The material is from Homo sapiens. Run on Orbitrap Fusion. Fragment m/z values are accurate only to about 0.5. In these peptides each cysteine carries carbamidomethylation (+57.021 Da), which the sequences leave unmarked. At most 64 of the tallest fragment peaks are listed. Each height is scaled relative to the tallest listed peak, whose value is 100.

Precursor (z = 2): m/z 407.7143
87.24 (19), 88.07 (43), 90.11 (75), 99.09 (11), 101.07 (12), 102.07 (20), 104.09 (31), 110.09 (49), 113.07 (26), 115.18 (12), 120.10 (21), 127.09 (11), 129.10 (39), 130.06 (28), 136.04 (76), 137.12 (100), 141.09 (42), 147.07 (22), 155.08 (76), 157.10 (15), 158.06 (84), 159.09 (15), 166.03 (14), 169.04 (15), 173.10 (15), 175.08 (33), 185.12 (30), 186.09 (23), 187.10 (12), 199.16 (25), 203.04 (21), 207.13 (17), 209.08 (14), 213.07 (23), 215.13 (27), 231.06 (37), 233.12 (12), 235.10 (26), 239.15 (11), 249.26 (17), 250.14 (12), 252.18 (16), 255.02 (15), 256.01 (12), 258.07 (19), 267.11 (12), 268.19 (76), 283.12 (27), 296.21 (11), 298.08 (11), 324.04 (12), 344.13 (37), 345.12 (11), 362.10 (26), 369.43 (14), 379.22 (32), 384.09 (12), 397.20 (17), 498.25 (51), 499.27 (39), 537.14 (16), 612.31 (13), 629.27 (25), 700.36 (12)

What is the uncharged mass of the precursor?
The expression (m/z − 1.00728) × 2 evaluates to 813.414 Da.

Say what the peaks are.
y1+ (155.08); y2+ (268.19); y3+ (397.20); y4+ (498.25); y5+ (629.27); y6+ (700.36); y1-H2O+ (137.12); b2-NH3+ (169.04); a2+ (158.06); M immonium (104.09)

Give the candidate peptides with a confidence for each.
NAMTELK(+8)
Reliability: confident, 99%